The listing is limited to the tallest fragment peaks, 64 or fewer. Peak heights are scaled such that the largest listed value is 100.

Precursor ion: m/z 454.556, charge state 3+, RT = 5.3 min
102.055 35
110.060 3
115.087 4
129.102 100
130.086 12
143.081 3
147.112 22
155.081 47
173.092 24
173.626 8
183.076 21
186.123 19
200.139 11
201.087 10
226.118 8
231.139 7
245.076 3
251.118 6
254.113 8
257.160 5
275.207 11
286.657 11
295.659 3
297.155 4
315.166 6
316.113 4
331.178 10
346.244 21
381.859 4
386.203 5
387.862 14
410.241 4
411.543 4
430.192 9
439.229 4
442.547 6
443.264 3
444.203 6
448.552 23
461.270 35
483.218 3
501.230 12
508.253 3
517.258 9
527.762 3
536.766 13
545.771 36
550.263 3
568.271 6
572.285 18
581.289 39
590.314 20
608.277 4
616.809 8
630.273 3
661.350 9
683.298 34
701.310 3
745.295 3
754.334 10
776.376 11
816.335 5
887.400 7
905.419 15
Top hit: EAAGKEDAEDAKK
Confidence in the match: 99%
Modified residues: none | Molecular formula: C55H92N16O24 | Calculated monoisotopic mass: 1360.6470 Da | Share of listed intensity explained: 86% | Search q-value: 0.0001 | Order not shown by the fragments: none
Fragment matches: y1 (147.112); y2 (275.207); y3 (346.244); y3++ (173.626); y4 (461.270); y4++ (231.139); y5 (590.314); y5++ (295.659); y6 (661.350); y6++ (331.178); y7 (776.376); y8 (905.419); y9++ (517.258); y10++ (545.771); y11++ (581.289); y11+++ (387.862); y12++ (616.809); y12+++ (411.543); b2 (201.087); b7 (701.310); b12++ (608.277); y1-H2O (129.102); y1-NH3 (130.086); y4-H2O (443.264); y5-H2O++ (286.657); y8-H2O++ (444.203); y9-H2O++ (508.253); y10-H2O++ (536.766); y11-H2O++ (572.285); b2-H2O (183.076); b3-H2O (254.113); b5-H2O (439.229); b6-H2O (568.271); b7-H2O (683.298); b8-H2O (754.334); a1 (102.055); a2 (173.092); precursor-H2O+++ (448.552); int. AA-CO (115.087); int. AA (143.081); int. GK (186.123); int. AK (200.139); int. ED (245.076); int. AGK (257.160); int. GKE-H2O (297.155); int. GKE (315.166); int. EDA (316.113); int. AGKE (386.203); int. GKED (430.192)

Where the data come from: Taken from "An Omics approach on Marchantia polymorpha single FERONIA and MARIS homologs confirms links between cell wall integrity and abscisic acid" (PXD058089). In terms of species, the sample is from Marchantia polymorpha. Experimental condition: run type: fraction series; material: thallus with rhizoids; pooled conditions: Tak-1, Tak-2, Mpfer-1, Mpmri-1; extract: strong cation exchange fractionation; fraction: SCX fraction 6. enzyme=trypsin. The peptide ions were fragmented by HCD; the mass spectrometer was Q Exactive Plus.